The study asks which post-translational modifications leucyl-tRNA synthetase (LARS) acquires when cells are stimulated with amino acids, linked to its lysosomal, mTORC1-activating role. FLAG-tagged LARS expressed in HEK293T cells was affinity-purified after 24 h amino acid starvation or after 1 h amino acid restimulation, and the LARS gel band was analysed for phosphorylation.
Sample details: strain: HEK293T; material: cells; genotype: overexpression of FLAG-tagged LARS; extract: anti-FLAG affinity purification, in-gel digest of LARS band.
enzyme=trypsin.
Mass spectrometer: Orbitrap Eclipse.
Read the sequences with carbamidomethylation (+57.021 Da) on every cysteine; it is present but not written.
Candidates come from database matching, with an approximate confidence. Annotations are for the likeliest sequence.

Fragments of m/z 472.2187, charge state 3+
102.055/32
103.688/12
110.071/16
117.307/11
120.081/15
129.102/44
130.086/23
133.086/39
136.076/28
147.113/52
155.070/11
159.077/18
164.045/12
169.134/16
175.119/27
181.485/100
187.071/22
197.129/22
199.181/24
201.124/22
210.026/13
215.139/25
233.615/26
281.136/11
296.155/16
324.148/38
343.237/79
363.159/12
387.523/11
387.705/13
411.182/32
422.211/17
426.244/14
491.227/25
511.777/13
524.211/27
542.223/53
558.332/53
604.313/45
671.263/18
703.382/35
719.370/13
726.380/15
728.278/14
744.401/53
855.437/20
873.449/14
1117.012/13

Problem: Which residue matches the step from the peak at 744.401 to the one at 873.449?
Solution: The observed gap, 129.048, agrees with the residue mass of glutamate (E), 129.043.

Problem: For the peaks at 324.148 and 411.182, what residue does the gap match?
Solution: The interval measures 87.034 and matches serine (S), residue mass 87.032.

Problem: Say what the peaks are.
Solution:
147.113: y1 +K
343.237: y3 +PV
558.332: y5 +SQ
744.401: y7 +GE
873.449: y8 +E
324.148: b2 +HW
411.182: b3 +S
542.223: b4 +M
671.263: b5 +E
728.278: b6 +G
129.102: y1-H2O
130.086: y1-NH3
726.380: y7-H2O
855.437: y8-H2O
524.211: b4-H2O
296.155: a2
159.077: int. EG-CO
169.134: int. PV-CO
187.071: int. EG
197.129: int. PV
102.055: imm(E)
110.071: imm(H)

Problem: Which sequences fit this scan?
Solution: HWSMEGESQPVK
Confidence in the match: 99%

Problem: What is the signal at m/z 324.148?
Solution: That peak, m/z 324.148, is b2: the first 2 residues (HW), charge 1+.

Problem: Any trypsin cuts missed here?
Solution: None.